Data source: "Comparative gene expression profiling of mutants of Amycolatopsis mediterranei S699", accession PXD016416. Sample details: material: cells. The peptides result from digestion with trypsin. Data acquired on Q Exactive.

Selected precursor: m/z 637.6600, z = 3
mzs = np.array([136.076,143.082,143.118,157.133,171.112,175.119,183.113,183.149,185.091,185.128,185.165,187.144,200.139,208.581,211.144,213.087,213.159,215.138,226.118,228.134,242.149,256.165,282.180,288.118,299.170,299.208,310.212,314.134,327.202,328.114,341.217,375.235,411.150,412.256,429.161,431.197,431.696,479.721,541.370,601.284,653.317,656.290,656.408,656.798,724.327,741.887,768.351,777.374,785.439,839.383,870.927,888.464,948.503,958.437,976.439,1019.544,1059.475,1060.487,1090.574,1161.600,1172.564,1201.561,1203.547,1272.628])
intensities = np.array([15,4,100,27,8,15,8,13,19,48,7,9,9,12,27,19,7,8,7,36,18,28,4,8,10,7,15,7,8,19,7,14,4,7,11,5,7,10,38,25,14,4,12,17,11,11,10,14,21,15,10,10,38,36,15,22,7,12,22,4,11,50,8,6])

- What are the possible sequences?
  (cam)-IGLQLQPQHADYDSIR
Probability correct: 85%

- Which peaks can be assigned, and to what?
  [(136.076, "imm Y"), (143.118, "a1"), (171.112, "b1"), (175.119, "y1"), (200.139, "a2"), (226.118, "internal QP"), (228.134, "b2"), (242.149, "internal LQ"), (299.170, "internal GLQ"), (341.217, "b3"), (375.235, "y3"), (412.256, "internal GLQL"), (479.721, "y8-H2O 2+"), (601.284, "y10 2+"), (653.317, "y5"), (656.798, "y11-NH3 2+"), (768.351, "y6"), (777.374, "y13-NH3 2+"), (839.383, "y7"), (870.927, "y15 2+"), (958.437, "y8-H2O"), (976.439, "y8"), (1201.561, "y10")]